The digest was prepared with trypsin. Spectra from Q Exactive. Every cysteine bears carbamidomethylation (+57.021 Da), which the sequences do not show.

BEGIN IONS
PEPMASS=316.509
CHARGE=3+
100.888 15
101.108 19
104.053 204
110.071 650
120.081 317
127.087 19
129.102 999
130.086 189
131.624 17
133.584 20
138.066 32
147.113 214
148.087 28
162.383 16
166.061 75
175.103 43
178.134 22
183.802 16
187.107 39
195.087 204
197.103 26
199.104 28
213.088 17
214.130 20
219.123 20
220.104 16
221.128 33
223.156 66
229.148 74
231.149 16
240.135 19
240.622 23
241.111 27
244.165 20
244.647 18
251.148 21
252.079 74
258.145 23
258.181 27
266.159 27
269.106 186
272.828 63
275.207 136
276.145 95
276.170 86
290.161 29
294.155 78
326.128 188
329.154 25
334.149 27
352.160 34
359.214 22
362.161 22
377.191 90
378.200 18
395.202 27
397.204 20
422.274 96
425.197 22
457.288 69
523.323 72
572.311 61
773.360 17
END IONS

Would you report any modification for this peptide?
No reportable modification.

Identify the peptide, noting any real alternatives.
MHGVTFKK (99%)

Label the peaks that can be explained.
147.113 (y1+); 275.207 (y2+); 422.274 (y3+); 523.323 (y4+); 272.828 (y7+++); 269.106 (b2+); 326.128 (b3+); 425.197 (b4+); 129.102 (y1-H2O+); 130.086 (y1-NH3+); 258.181 (y2-NH3+); 241.111 (a2+); 397.204 (a4+); 195.087 (int HG); 240.135 (int GVT-H2O); 258.145 (int GVT); 276.170 (int FK); 294.155 (int HGV); 395.202 (int HGVT); 101.108 (imm K); 104.053 (imm M); 110.071 (imm H); 120.081 (imm F)